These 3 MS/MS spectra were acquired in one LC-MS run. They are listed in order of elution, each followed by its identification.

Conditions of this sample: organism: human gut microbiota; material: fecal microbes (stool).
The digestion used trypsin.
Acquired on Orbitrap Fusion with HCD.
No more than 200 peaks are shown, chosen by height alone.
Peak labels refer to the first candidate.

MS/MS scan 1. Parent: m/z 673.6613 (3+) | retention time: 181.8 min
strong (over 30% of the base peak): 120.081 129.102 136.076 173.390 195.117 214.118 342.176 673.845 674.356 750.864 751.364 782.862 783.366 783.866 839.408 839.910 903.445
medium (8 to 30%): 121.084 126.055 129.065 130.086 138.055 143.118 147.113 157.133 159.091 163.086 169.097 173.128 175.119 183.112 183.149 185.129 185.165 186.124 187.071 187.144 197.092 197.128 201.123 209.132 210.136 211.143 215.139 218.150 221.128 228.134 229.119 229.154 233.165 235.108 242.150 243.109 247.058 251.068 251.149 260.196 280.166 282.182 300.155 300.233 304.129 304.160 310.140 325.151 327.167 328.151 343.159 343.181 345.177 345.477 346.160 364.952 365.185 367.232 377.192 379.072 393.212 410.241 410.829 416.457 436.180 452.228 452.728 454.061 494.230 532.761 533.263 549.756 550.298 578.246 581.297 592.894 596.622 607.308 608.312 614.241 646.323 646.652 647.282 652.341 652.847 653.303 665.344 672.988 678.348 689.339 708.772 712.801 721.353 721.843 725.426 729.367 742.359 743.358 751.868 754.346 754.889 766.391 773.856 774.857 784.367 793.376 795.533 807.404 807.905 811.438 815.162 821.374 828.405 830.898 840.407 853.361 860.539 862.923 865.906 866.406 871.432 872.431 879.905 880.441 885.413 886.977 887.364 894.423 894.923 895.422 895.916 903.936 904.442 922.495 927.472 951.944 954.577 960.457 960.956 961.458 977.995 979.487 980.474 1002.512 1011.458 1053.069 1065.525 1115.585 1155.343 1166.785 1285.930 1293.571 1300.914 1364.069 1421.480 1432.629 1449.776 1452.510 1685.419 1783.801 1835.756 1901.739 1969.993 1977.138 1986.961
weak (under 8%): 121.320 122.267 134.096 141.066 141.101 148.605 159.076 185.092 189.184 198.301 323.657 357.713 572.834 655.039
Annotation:
147.113 → y1 +K
218.150 → y2 +A
365.185 → y3 +M[Oxidation]
494.230 → y4 +E
607.308 → y5 +I
304.160 → y5^2
678.348 → y6 +A
793.376 → y7 +D
1293.571 → y11
647.282 → y11^2
754.346 → y13^2 +TL
782.862 → y14^2 +G
839.408 → y15^2 +I
960.457 → y17^2 +NQ
214.118 → b2 +VN
342.176 → b3 +Q
129.102 → y1-H2O
130.086 → y1-NH3
201.123 → y2-NH3
750.864 → y14-CH4SO^2
773.856 → y14-H2O^2
807.404 → y15-CH4SO^2
830.898 → y15-NH3^2
894.423 → y16-H2O^2
894.923 → y16-NH3^2
951.944 → y17-NH3^2
197.092 → b2-NH3
325.151 → b3-NH3
186.124 → a2
300.155 → internal-DAI
120.081 → F immonium
121.084 → F immonium M+1
343.181 → b3 M+1
751.364 → y14-CH4SO^2 M+1
751.868 → y14-CH4SO^2 M+2
783.366 → y14^2 M+1
783.866 → y14^2 M+2
784.367 → y14^2 M+3
807.905 → y15-CH4SO^2 M+1
839.910 → y15^2 M+1
840.407 → y15^2 M+2
895.422 → y16-NH3^2 M+1
895.916 → y16-NH3^2 M+2
960.956 → y17^2 M+1
961.458 → y17^2 M+2
First choice: VNQIGTLTETFDAIEM[Oxidation]AK and a sodium ion in place of a proton (+21.982 Da), position not fixed by the fragments (fairly confident, 90%)

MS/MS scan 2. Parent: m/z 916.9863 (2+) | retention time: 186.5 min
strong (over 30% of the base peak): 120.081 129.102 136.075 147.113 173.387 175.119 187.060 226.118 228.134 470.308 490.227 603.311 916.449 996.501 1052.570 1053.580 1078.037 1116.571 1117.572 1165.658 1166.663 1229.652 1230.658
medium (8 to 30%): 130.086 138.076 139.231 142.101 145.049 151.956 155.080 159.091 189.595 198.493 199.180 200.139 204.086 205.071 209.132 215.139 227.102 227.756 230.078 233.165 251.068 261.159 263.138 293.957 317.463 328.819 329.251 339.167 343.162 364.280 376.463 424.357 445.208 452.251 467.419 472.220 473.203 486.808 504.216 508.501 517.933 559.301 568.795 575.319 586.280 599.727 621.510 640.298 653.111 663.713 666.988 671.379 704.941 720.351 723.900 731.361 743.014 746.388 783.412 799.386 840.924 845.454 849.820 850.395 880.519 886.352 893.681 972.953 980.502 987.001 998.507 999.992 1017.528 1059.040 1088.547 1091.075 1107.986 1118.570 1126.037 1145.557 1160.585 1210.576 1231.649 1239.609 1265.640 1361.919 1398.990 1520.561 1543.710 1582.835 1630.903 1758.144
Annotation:
175.119 → y1 +R
470.308 → y4 +PVV
746.388 → y6 +EM[Oxidation]
845.454 → y7 +V
1116.571 → y10 +GDV
1229.652 → y11 +L
261.159 → b2 +LF
490.227 → b4 +DN
603.311 → b5 +I
880.519 → y8-CH4SO
1052.570 → y10-CH4SO
1165.658 → y11-CH4SO
472.220 → b4-H2O
473.203 → b4-NH3
586.280 → b5-NH3
233.165 → a2
575.319 → a5
343.162 → internal-DNI
120.081 → F immonium
1053.580 → y10-CH4SO M+1
1117.572 → y10 M+1
1118.570 → y10 M+2
1166.663 → y11-CH4SO M+1
1230.658 → y11 M+1
First choice: LFDNILGDVVEM[Oxidation]PVVR picked at isotope +1 (confident, 99%)
Chemical formula: C82H134N20O25S
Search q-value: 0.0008

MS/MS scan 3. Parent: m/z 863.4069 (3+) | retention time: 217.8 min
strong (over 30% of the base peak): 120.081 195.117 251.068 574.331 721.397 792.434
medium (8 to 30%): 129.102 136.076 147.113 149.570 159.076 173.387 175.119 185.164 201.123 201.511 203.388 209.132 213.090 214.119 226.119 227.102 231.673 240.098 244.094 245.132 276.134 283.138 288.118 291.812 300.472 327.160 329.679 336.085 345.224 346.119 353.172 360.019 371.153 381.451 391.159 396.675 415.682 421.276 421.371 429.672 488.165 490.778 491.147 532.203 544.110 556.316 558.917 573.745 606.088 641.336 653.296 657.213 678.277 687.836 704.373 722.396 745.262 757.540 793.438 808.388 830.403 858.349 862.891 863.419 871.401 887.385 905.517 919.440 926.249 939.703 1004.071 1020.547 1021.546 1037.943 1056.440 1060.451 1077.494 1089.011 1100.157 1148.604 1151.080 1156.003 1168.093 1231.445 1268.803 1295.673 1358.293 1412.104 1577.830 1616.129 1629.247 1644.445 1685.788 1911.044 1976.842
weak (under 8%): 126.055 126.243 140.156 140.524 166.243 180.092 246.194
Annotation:
175.119 → y1 +R
345.224 → y3 +GL
574.331 → y6 +GTA
721.397 → y7 +F
792.434 → y8 +A
905.517 → y9 +L
1020.547 → y10 +D
1148.604 → y11 +Q
1295.673 → y12 +F
745.262 → b7
858.349 → b8 +I
556.316 → y6-H2O
704.373 → y7-NH3
240.098 → b2-H2O
276.134 → internal-AFG
288.118 → internal-TDA
391.159 → internal-FQD
120.081 → F immonium
722.396 → y7 M+1
793.438 → y8 M+1
1021.546 → y10 M+1
First choice: EQGDEDAITDAFFQDLAFGTAGLR picked at isotope +1 (fairly confident, 90%)
Chemical formula: C113H167N29O41
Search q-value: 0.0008